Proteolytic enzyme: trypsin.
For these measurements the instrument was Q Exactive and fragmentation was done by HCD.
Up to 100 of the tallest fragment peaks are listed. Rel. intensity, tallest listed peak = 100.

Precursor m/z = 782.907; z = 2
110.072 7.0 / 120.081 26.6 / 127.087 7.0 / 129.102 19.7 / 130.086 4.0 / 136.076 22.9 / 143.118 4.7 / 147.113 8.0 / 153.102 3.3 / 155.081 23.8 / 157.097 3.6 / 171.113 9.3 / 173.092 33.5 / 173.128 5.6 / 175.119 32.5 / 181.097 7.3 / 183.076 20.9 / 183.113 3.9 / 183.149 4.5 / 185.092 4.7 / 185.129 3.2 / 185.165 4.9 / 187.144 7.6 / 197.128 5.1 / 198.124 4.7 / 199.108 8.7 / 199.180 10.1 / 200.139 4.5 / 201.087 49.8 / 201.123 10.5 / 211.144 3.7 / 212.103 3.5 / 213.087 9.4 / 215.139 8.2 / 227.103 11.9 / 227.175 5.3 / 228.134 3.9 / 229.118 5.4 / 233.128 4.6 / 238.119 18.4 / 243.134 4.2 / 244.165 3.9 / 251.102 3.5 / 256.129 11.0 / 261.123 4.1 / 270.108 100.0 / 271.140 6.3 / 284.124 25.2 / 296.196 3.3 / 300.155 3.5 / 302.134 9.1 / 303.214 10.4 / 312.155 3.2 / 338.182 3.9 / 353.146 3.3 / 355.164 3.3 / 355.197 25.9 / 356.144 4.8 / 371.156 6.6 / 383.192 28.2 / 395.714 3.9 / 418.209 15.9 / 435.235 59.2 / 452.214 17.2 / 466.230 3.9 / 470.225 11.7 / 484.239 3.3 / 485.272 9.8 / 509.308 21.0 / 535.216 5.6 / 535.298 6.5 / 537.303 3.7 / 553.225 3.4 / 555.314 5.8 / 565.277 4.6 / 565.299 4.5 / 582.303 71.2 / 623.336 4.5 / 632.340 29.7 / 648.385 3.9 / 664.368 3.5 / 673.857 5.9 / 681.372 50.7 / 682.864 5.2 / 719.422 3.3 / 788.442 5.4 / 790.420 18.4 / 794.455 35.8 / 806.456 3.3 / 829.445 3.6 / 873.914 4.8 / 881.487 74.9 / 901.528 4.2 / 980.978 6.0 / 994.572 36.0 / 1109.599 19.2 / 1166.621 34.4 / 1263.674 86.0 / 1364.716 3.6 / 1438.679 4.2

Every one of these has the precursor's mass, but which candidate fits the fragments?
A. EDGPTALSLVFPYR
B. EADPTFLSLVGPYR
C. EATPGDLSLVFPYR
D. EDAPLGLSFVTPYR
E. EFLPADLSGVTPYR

C, which is EATPGDLSLVFPYR.

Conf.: 99%
Fragment annotation:
175.119  y1
338.182  y2
435.235  y3
582.303  y4
681.372  y5
794.455  y6
881.487  y7
994.572  y8
1109.599  y9
1166.621  y10
1263.674  y11
632.340  y11²⁺
1364.716  y12
682.864  y12²⁺
201.087  b2
302.134  b3
418.209  y3-NH3
565.277  y4-NH3
623.336  y11-H2O²⁺
673.857  y12-H2O²⁺
183.076  b2-H2O
284.124  b3-H2O
553.225  b6-H2O
173.092  a2
127.087  internal-PG-CO
155.081  internal-PG
171.113  internal-TP-CO
173.128  internal-LS-CO
181.097  internal-TP-H2O
183.113  internal-LS-H2O
199.108  internal-TP
201.123  internal-LS
229.118  internal-DL
233.128  internal-PY-CO
238.119  internal-TPG-H2O
256.129  internal-TPG
261.123  internal-PY
270.108  internal-PGD
371.156  internal-TPGD
383.192  internal-PGDL
470.225  internal-PGDLS
120.081  imm F
136.076  imm Y